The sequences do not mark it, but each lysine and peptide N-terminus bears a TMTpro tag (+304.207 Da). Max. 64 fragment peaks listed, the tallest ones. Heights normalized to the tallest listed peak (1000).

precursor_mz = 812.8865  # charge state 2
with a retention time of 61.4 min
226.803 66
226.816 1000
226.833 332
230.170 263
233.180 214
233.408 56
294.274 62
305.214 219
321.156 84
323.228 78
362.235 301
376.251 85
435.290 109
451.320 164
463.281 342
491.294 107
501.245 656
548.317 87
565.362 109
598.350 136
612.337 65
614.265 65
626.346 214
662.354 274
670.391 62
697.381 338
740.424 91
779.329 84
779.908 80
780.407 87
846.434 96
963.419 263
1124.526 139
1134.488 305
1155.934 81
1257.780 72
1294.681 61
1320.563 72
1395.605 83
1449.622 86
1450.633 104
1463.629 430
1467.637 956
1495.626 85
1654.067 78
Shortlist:
#1 WGNPSYDYYR (confidence 0.99)
Monoisotopic mass: 1623.7642 Da; Mass error: -3.6 ppm; Organism: Bdellovibrio bacteriovorus; Observed mass: 1623.758 Da; Order not shown by the fragments: P4-S5, Y6-D7
Assigned peaks: 305.214 [cleaved tag], 321.156 [y2-17], 491.294 [b1], 501.245 [y3], 548.317 [b2], 662.354 [b3], 779.329 [y5], 846.434 [b5], 963.419 [y7], 1124.526 [b7], 1134.488 [y9], 1450.633 [b9]

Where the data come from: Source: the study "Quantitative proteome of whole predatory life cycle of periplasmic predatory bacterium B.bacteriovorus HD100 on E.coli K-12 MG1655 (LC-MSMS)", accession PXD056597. This one is from Bdellovibrio bacteriovorus HD100. Sample conditions: strain: HD100 and K-12 MG1655; material: cell pellet; genotype: wild type; medium: Ca/HEPES buffer. The proteins underwent trypsin digestion. The mass spectrometer used for acquisition was Orbitrap Fusion Lumos.